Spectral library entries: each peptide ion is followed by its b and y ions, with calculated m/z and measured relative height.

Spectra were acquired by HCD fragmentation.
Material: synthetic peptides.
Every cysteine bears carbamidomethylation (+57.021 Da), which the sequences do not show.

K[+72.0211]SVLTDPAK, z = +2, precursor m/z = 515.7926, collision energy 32
(147.113,100%) "y1"
(218.150,19%) "y2"
(288.155,35%) "b2"
(315.203,97%) "y3"
(430.230,14%) "y4"
(531.277,18%) "y5"
(644.361,36%) "y6"
(716.383,6%) "b6"
(743.430,27%) "y7"
(813.435,1%) "b7"
(830.462,43%) "y8"

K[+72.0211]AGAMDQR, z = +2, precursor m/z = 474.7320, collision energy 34
(175.119,43%) "y1"
(272.160,19%) "b2"
(329.182,34%) "b3"
(400.219,8%) "b4"
(418.204,43%) "y3"
(549.245,65%) "y4"
(620.282,100%) "y5"

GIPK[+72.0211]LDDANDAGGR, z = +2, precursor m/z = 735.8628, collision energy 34
(171.113,4%) "b2"
(175.119,17%) "y1"
(232.140,3%) "y2"
(268.166,2%) "b3"
(289.162,7%) "y3"
(360.199,34%) "y4"
(468.282,4%) "b4"
(475.226,4%) "y5"
(589.269,7%) "y6"
(602.284,7%) "y11²⁺"
(650.810,94%) "y12²⁺"
(660.306,28%) "y7"
(707.352,3%) "y13²⁺"
(775.333,27%) "y8"
(890.360,65%) "y9"
(1003.444,100%) "y10"
(1203.560,26%) "y11"
(1300.613,21%) "y12"

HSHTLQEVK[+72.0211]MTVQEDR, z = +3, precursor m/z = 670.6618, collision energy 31
(175.119,63%) "y1"
(225.098,7%) "b2"
(232.106,1%) "b4²⁺"
(274.127,6%) "y4²⁺"
(288.648,3%) "b5²⁺"
(290.146,12%) "y2"
(323.661,7%) "y5²⁺"
(352.677,44%) "b6²⁺"
(362.157,10%) "b3"
(417.199,75%) "b7²⁺"
(419.188,15%) "y3"
(463.205,21%) "b4"
(466.733,15%) "b8²⁺"
(547.247,37%) "y4"
(566.791,31%) "b9²⁺"
(576.289,22%) "b5"
(632.311,12%) "b10²⁺"
(646.315,24%) "y5"
(653.819,2%) "y10²⁺"
(682.835,3%) "b11²⁺"
(704.347,28%) "b6"
(747.363,93%) "y6"
(796.398,10%) "b13²⁺"
(833.390,58%) "b7"
(860.920,15%) "b14²⁺"
(878.404,100%) "y7"
(932.458,45%) "b8"
(1078.520,52%) "y8"
(1132.575,8%) "b9"
(1177.588,1%) "y9"
(1263.615,2%) "b10"
(1306.631,4%) "y10"

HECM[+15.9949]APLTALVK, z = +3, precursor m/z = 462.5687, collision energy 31
(147.113,67%) "y1"
(246.181,21%) "y2"
(266.179,5%) "y5²⁺"
(267.109,14%) "b2"
(359.265,2%) "y3"
(371.247,34%) "y7²⁺"
(430.302,13%) "y4"
(531.350,30%) "y5"
(644.434,18%) "y6"
(741.487,100%) "y7"
(812.524,1%) "y8"

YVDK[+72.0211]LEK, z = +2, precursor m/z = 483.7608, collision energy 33
(147.113,12%) "y1"
(263.139,9%) "b2"
(276.155,15%) "y2"
(378.166,1%) "b3"
(389.239,20%) "y3"
(402.229,1%) "y6²⁺"
(578.282,1%) "b4"
(589.356,20%) "y4"
(691.366,1%) "b5"
(704.383,100%) "y5"
(803.451,44%) "y6"

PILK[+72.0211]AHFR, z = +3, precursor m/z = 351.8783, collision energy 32
(175.119,21%) "y1"
(211.144,19%) "b2"
(230.127,11%) "y3²⁺"
(262.676,1%) "b4²⁺"
(265.645,3%) "y4²⁺"
(322.187,37%) "y2"
(324.228,4%) "b3"
(365.703,55%) "y5²⁺"
(422.245,100%) "y6²⁺"
(440.258,4%) "b7²⁺"
(459.246,27%) "y3"
(478.787,14%) "y7²⁺"
(524.344,1%) "b4"
(530.283,88%) "y4"
(595.381,1%) "b5"
(730.399,52%) "y5"
(843.484,17%) "y6"

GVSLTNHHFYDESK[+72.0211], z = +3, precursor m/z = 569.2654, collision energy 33
(110.071,100%) "y1²⁺"
(157.097,46%) "b2"
(244.129,12%) "b3"
(357.213,5%) "b4"
(435.209,16%) "y3"
(499.217,4%) "y7²⁺"
(550.235,16%) "y4"
(567.746,11%) "y8²⁺"
(624.768,9%) "y9²⁺"
(675.291,49%) "y10²⁺"
(713.299,17%) "y5"
(731.833,19%) "y11²⁺"
(775.350,52%) "y12²⁺"
(860.367,37%) "y6"
(997.426,35%) "y7"
(1134.485,8%) "y8"
(1248.528,6%) "y9"

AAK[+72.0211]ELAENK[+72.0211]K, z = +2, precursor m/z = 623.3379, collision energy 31
(143.081,18%) "b2"
(147.113,52%) "y1"
(293.166,1%) "b5²⁺"
(343.198,90%) "b3"
(347.229,21%) "y2"
(461.272,28%) "y3"
(472.240,24%) "b4"
(585.324,6%) "b5"
(587.819,9%) "y9²⁺"
(590.314,36%) "y4"
(661.352,95%) "y5"
(774.436,100%) "y6"
(899.447,4%) "b8"
(903.478,88%) "y7"
(1103.594,12%) "y8"